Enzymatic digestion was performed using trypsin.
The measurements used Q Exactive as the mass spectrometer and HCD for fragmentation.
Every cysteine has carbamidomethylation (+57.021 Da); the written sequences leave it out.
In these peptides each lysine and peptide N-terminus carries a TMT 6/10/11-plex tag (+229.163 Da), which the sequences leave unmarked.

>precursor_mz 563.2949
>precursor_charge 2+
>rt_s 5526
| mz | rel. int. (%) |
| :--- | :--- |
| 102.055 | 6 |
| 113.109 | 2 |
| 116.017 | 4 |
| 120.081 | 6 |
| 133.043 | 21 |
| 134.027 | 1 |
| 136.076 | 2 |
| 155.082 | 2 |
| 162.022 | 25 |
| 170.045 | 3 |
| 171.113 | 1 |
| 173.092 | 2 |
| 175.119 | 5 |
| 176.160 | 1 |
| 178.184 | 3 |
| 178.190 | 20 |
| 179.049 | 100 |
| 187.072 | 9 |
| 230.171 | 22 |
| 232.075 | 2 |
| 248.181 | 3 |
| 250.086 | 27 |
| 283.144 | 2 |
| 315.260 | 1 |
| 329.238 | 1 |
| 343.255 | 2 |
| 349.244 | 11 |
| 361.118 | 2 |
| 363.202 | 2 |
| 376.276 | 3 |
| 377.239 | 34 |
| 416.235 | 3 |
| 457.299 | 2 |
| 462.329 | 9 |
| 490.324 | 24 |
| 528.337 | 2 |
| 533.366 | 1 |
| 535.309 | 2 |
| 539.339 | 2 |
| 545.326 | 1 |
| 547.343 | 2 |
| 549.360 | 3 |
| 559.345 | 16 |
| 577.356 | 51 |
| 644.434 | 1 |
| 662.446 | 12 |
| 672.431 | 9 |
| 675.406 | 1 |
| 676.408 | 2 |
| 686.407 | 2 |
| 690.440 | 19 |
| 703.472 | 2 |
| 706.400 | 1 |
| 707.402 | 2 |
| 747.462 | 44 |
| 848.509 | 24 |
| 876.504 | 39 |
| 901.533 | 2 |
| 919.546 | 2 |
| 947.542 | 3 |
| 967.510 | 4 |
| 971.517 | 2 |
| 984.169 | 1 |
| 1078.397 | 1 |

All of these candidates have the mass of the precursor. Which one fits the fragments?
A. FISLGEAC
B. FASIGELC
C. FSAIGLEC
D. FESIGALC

Chosen: A (FISLGEAC).

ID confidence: very high, 99%
Fragment annotation: 179.049 is y1 | 250.086 is y2 | 377.239 is b1 | 490.324 is b2 | 577.356 is b3 | 690.440 is b4 | 747.462 is b5 | 876.504 is b6 | 947.542 is b7 | 232.075 is y2-H2O | 361.118 is y3-H2O | 559.345 is b3-H2O | 672.431 is b4-H2O | 349.244 is a1 | 462.329 is a2 | 549.360 is a3 | 662.446 is a4 | 848.509 is a6 | 919.546 is a7 | 171.113 is LG internal | 187.072 is GE internal | 102.055 is imm. E | 120.081 is imm. F | 133.043 is imm. C(cam) | 230.171 is tag ion